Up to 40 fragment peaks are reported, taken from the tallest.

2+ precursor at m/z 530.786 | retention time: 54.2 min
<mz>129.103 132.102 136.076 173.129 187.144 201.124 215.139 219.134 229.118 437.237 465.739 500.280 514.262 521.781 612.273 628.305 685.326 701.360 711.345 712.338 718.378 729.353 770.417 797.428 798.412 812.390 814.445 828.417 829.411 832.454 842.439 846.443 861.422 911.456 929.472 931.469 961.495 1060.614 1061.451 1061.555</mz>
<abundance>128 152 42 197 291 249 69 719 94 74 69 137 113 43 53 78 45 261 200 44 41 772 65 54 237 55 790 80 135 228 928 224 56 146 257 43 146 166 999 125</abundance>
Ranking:
#1 VEERNTISL: very strong, 99%
PTMs: none
Monoisotopic mass: 1059.5560 Da
Intensity explained: 64%
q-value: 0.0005
Protein match: Cytoplasmic dynein 1 heavy chain 1 (DYNC1H1, Q14204)
Position in protein: 795-803
Organism: Homo sapiens
Peak identities:
y1 132.102
y2 219.134
y7 832.454
y8 961.495
b2 229.118
b4 514.262
b5 628.305
b6 729.353
b7 842.439
b8 929.472
y7-H2O 814.445
b6-H2O 711.345
b8-H2O 911.456
a2 201.124
a6 701.360
prec-H2O++ 521.781
TI-CO internal 187.144
TI internal 215.139

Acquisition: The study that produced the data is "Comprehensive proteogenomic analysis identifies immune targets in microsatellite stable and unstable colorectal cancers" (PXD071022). The sample was obtained from Homo sapiens. Conditions of this sample: material: primary tumor tissue (colon); clinical group: colorectal adenocarcinoma; extract: HLA class I peptides (W6/32 immunoprecipitation). A protease was not used on the sample before the peptides were measured. Instrument | Orbitrap Ascend.